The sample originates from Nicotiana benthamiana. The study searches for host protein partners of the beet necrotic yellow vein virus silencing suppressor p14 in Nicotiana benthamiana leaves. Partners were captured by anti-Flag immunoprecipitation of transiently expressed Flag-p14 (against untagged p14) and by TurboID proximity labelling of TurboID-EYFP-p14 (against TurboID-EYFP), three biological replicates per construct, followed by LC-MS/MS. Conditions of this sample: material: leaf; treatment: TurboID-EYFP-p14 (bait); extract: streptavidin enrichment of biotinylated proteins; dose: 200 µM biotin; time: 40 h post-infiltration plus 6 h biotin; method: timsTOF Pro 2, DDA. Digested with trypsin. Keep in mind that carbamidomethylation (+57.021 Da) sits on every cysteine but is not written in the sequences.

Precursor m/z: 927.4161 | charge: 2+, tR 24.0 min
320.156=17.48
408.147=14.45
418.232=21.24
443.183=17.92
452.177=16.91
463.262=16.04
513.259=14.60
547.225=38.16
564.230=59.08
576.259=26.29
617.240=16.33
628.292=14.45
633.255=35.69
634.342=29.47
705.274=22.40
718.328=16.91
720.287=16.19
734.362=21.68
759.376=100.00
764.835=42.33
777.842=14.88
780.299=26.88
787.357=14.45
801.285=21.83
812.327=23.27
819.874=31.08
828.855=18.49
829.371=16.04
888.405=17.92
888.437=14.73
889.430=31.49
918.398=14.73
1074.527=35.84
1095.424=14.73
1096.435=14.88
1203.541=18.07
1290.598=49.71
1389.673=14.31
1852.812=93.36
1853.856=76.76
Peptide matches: {"EDYGVSESVEPDPAGFR": "90%"}
Modifications: none | Formula: C80H116N20O31 | Theoretical neutral mass: 1852.8115 Da | Precursor error: +3.3 ppm | Backbone bonds with an ion: 7 of 16 | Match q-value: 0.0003 | Observed mass: 1852.818 Da | Order taken from the database: E1-Y3, S8-V9, P11-R17
Ions assigned: 408.147 -> b3 | 564.230 -> b5 | 633.255 -> b6-H2O | 759.376 -> y7 | 780.299 -> b7 | 888.405 -> y8 | 918.398 -> precursor-H2O++ | 1074.527 -> y10 | 1203.541 -> y11 | 1290.598 -> y12 | 1389.673 -> y13